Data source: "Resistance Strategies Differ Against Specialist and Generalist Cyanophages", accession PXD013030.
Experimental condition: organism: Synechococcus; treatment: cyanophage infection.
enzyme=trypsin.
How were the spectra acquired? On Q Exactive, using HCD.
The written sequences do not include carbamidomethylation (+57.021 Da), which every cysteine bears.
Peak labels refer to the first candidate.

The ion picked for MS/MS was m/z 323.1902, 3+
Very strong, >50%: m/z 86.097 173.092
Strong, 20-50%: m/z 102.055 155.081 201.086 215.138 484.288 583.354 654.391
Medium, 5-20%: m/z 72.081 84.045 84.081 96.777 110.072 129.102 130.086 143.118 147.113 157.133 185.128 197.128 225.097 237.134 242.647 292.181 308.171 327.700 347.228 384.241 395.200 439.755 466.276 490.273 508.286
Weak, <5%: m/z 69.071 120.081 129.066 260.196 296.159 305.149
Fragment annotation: 147.113 -> y1, 260.196 -> y2, 347.228 -> y3, 484.288 -> y4, 242.647 -> y4 2+, 583.354 -> y5, 292.181 -> y5 2+, 654.391 -> y6, 327.700 -> y6 2+, 384.241 -> y7 2+, 201.086 -> b2, 129.102 -> y1-H2O, 130.086 -> y1-NH3, 466.276 -> y4-H2O, 439.755 -> y8-H2O 2+, 296.159 -> b3-H2O, 173.092 -> a2, 157.133 -> int. IA-CO, 185.128 -> int. IA, 225.097 -> int. HS, 237.134 -> int. VH, 308.171 -> int. AVH, 395.200 -> int. AVHS, 72.081 -> imm V, 84.045 -> imm E-H2O, 84.081 -> imm K-NH3, 86.097 -> imm L/I, 102.055 -> imm E, 110.072 -> imm H
Top hit: AEIAVHSLK, 99%
PTMs: none
Formula: C43H74N12O13
Monoisotopic mass: 966.5498 Da
Precursor mass error: -1.1 ppm
Intensity explained: 82%
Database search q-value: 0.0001
Residues whose order the peaks leave open: A1-E2